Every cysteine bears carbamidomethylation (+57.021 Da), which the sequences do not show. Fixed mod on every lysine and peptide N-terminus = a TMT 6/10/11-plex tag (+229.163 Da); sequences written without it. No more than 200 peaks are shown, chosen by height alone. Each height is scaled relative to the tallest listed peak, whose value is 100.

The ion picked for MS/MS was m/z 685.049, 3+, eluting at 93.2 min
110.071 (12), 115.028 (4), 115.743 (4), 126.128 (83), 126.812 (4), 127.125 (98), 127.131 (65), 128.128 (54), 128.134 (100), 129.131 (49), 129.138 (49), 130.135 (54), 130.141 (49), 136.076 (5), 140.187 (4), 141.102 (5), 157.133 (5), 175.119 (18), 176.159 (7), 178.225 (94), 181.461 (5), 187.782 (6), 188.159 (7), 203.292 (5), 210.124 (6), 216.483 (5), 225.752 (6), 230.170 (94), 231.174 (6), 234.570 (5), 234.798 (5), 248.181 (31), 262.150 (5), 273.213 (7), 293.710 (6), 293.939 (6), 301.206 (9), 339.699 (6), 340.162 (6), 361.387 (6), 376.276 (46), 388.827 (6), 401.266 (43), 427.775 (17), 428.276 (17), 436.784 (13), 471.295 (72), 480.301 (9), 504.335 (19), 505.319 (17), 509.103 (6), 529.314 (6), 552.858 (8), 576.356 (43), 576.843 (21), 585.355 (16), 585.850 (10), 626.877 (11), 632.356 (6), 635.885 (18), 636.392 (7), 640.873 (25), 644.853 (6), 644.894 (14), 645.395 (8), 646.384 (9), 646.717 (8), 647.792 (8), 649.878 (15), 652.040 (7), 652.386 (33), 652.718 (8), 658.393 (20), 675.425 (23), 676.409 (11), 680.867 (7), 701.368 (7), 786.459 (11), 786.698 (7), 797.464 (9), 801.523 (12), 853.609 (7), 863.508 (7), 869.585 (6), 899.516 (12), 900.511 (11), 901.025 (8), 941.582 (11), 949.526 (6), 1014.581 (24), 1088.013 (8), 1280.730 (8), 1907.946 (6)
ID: VKDAS(ph)PNQVAEK [secure]
PTMs: phosphorylation on S5 | Theoretical neutral mass: 2052.1225 Da | Cleavages seen: 7 of 11 | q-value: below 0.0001 | From protein: ER membrane protein complex subunit 8 (Emc8, O70378) | Protein positions: 96-107 | Species: Mus musculus | Observed mass: 2052.125 Da | Order taken from the database: V1-D3, P6-Q8
Identified fragments: reporter ion at 126.128, reporter ion at 127.125, reporter ion at 127.131, reporter ion at 128.128, reporter ion at 128.134, reporter ion at 129.131, reporter ion at 129.138, reporter ion at 130.135, reporter ion at 130.141, tag ion at 230.170, tag ion M+1 at 231.174, int PNQ at 340.162, y1 at 376.276, b3^2 at 401.266, b4-H2O^2 at 427.775, b4-NH3^2 at 428.276, b4^2 at 436.784, b5-H3PO4^2 at 471.295, y2 at 505.319, y3 at 576.356, b7-H3PO4^2 at 576.843, b8-H3PO4^2 at 640.873, parent-H3PO4^3 at 652.386, parent-H3PO4^3 M+1 at 652.718, y4-NH3 at 658.393, y4 at 675.425, y5-NH3 at 786.459, b3 at 801.523, y6-H2O at 899.516, y6-H2O M+1 at 900.511, b5-H3PO4 at 941.582, y7 at 1014.581, b8-H3PO4 at 1280.730

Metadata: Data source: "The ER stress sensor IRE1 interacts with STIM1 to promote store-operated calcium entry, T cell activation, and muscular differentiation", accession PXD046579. organism=Mus musculus. The sample: strain: mouse embryonic fibroblasts; material: cells; medium: 25 mM glucose medium; extract: Fe-NTA phosphopeptide enrichment; mixed genotypes: IRE1 knockout and IRE1 knockout with IRE1-HA re-expression. The proteins underwent trypsin digestion. Acquisition: HCD on Orbitrap Fusion Lumos.